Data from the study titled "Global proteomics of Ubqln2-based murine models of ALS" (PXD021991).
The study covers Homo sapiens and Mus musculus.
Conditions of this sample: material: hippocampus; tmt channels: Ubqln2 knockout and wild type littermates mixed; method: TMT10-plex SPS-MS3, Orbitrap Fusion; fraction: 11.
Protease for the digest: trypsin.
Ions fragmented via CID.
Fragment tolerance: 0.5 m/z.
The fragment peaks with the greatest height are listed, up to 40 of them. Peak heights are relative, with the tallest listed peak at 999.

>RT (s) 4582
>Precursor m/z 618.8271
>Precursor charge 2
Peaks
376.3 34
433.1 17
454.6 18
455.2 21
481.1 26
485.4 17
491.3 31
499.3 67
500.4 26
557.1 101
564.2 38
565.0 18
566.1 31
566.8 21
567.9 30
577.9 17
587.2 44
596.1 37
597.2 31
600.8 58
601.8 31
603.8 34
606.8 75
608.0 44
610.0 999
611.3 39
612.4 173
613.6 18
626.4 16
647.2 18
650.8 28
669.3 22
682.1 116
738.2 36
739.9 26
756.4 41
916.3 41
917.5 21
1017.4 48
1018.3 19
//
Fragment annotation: y4 = 481.1, b3 = 499.3, b3 isotope = 500.4, parent-18(2+) = 610.0, b4 = 612.4, b4 isotope = 613.6, b5 = 669.3, y7 = 738.2, b6 = 756.4, b7 = 916.3, b7 isotope = 917.5, b8 = 1017.4, b8 isotope = 1018.3
Peptide matches:
1. [+229.1629]-VGLIGSC[+57.0215]TNS | 0.99
Modified residues: a TMT 6/10/11-plex tag on the N-terminus and carbamidomethylation on C7 | Chemical formula: C48[13C]4H90N13[15N]O18S | Theoretical neutral mass: 1235.6383 Da | Precursor error: +1.1 ppm | Measured neutral mass: 1235.640 Da | Specificity: one end was not made by the enzyme | Order not fixed by the main ion series: V1-L3, N9-S10